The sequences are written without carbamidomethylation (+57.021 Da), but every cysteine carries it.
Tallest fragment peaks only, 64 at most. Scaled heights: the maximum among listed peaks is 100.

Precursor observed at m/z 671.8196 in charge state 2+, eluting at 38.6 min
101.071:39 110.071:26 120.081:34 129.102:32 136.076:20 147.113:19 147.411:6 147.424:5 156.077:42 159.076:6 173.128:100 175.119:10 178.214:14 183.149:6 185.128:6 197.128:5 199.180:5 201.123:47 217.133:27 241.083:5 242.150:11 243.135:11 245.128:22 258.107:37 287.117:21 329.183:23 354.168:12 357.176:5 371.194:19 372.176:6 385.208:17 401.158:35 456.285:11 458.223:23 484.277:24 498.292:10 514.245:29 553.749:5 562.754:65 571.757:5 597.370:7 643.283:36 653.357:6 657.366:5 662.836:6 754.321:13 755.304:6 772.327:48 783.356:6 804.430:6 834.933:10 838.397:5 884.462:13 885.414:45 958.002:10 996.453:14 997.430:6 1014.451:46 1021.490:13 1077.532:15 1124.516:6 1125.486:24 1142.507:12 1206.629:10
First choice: SLQELEELNMH
Match confidence: near certain
PTMs: none
Calculated mass: 1341.6235 Da
Precursor neutral mass: 1341.625 Da
Residues the ladder does not order: S1-L2
Assigned peaks:
Imm-Q: 101.071
Imm-H: 110.071
y1: 156.077
a2: 173.128
b2: 201.123
internal LQ: 242.150
internal EL: 243.135
internal QE: 258.107
y2: 287.117
b3: 329.183
internal ELE-H2O: 354.168
internal ELN: 357.176
internal LQE: 371.194
internal ELE: 372.176
y3: 401.158
b4: 458.223
internal LQEL: 484.277
y4: 514.245
y9-H2O++: 562.754
y9++: 571.757
y5: 643.283
y6-H2O: 754.321
y6-NH3: 755.304
y6: 772.327
y7: 885.414
y8-H2O: 996.453
y8-NH3: 997.430
y8: 1014.451
y9-H2O: 1124.516
y9-NH3: 1125.486
y9: 1142.507

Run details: The sample: run type: standard; material: synthetic tryptic peptide pool. The instrument in this experiment was Orbitrap Fusion ETD; ions were fragmented by HCD. Sample: chemically synthesised peptides.